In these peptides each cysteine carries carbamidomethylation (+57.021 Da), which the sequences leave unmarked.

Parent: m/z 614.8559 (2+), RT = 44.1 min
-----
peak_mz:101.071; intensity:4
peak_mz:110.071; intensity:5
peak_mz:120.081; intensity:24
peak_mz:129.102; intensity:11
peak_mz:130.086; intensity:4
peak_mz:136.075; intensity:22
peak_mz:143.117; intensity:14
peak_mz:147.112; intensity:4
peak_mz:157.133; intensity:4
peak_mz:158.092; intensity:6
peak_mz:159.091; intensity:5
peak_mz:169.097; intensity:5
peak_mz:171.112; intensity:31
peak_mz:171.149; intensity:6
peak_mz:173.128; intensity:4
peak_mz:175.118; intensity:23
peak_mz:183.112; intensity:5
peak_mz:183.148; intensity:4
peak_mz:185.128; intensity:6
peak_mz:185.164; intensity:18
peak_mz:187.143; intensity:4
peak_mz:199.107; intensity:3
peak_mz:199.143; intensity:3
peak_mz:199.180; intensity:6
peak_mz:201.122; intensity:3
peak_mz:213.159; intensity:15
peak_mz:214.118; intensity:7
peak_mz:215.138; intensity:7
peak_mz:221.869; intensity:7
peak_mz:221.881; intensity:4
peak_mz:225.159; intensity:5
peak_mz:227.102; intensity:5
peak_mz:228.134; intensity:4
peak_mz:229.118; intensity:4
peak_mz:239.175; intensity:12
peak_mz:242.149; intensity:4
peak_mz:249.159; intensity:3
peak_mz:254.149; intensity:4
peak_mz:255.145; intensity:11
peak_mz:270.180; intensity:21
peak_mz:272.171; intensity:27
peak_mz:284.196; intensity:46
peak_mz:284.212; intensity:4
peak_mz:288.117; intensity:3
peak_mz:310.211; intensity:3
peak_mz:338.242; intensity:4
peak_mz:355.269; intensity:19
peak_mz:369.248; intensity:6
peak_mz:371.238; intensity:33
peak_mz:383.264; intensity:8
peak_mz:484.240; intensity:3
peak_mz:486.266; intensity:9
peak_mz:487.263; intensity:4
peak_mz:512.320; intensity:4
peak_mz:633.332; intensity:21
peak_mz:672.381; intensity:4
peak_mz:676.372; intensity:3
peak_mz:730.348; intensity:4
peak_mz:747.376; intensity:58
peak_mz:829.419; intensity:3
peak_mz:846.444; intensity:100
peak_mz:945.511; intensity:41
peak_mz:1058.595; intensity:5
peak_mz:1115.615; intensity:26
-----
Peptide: IGLVVNFDVPR
Conf.: 0.99
PTMs: none
Precursor mass error: -0.3 ppm
Explained intensity: 75%
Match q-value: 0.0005
Order not fixed by the main ion series: none
Ions assigned: 175.118 (y1), 272.171 (y2), 371.238 (y3), 486.266 (y4), 633.332 (y5), 747.376 (y6), 846.444 (y7), 945.511 (y8), 1058.595 (y9), 1115.615 (y10), 171.112 (b2), 284.196 (b3), 383.264 (b4), 158.092 (y1-NH3), 255.145 (y2-NH3), 730.348 (y6-NH3), 829.419 (y7-NH3), 143.117 (a2), 355.269 (a4), 171.149 (int. VV-CO), 185.164 (int. LV-CO), 199.143 (int. VV), 213.159 (int. LV), 214.118 (int. VN), 270.180 (int. GLV), 369.248 (int. GLVV), 120.081 (immonium F)

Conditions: Sample conditions: organism: Homo sapiens; material: ancient dental calculus; protein fraction: insoluble (GuHCl). The peptides come from proteins digested with trypsin.